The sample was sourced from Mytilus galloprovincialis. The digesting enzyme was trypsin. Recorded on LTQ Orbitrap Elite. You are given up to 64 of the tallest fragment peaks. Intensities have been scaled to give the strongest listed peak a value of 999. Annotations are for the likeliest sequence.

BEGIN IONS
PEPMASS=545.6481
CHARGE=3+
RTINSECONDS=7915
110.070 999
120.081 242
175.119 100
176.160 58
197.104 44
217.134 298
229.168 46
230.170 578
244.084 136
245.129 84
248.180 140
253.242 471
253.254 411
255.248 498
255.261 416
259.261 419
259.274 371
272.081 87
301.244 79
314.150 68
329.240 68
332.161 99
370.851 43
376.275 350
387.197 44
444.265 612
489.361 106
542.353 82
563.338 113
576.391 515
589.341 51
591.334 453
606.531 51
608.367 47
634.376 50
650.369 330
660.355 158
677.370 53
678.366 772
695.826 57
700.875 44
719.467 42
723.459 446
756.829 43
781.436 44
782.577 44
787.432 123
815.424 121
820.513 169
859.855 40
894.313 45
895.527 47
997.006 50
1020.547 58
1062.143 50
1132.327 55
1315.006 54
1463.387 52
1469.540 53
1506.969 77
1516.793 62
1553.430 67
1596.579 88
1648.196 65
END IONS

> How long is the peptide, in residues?
The peptide is 10 residues long.

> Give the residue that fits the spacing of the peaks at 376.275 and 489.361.
A gap of 113.086 fits leucine or isoleucine (L/I), residue mass 113.084.

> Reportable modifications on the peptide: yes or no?
Yes; a TMT 6/10/11-plex tag on the N-terminus and a TMT 6/10/11-plex tag on K10.

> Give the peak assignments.
  110.07 immonium H
  120.08 immonium F
  217.13 int(PF-CO)
  230.17 cleaved tag
  245.13 int(PF)
  301.24 a1+
  314.15 int(PFS-H2O)
  329.24 b1+
  332.16 int(PFS)
  376.28 y1+
  444.27 b2+
  489.36 y2+
  563.34 a3+
  576.39 y3+
  591.33 b3+
  650.37 a4+
  660.36 b4-H2O+
  678.37 b4+
  723.46 y4+
  787.43 a5+
  815.42 b5+
  820.51 y5+

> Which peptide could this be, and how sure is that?
#1 (+229.16)-VDFSHPFSLK(+229.16): firm

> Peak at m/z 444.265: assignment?
The ion at m/z 444.265 is b2+, corresponding to the first 2 residues (VD), charge 1+.

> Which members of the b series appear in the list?
b1, b2, b3, b4 and b5.

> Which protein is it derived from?
Glycerol-3-phosphate O-acyltransferase 1/2 (MGAL_10B023872, A0A8B6D0D4), residues 53 to 62 (not unique: other genes encoding it, 1).